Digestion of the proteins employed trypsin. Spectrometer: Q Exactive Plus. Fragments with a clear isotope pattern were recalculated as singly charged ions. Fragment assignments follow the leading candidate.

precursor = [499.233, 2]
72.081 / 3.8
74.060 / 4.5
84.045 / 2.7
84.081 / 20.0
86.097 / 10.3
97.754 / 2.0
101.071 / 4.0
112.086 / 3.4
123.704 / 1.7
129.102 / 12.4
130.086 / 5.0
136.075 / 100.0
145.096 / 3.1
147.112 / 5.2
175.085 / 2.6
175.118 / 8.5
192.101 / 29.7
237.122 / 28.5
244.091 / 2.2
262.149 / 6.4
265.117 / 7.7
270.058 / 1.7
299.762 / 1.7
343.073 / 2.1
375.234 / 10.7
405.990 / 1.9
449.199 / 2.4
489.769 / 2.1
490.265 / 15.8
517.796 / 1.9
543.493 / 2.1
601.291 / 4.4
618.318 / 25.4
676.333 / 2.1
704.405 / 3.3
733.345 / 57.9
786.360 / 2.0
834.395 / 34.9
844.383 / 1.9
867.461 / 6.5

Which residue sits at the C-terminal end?
Arginine [R].

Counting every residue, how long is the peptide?
Number of residues: 8.

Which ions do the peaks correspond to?
y1 = 175.118, y2 = 262.149, y3 = 375.234, y4 = 490.265, y5 = 618.318, y6 = 733.345, y7 = 834.395, b2 = 265.117, y5-NH3 = 601.291, a2 = 237.122, int(DQ) = 244.091, imm(T) = 74.060, imm(Q-NH3) = 84.045, imm(L/I) = 86.097, imm(Q) = 101.071, imm(R-NH3) = 112.086, imm(Y) = 136.075

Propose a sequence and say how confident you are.
#1 YTDQDISR [99%]

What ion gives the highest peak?
The peak at m/z 136.075 is assigned to imm(Y), which represents the immonium ion of tyrosine.

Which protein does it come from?
Zinc protease (SAMN05444388_1068, A0A1M5PRW3), residues 381 to 388.

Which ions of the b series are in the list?
b2.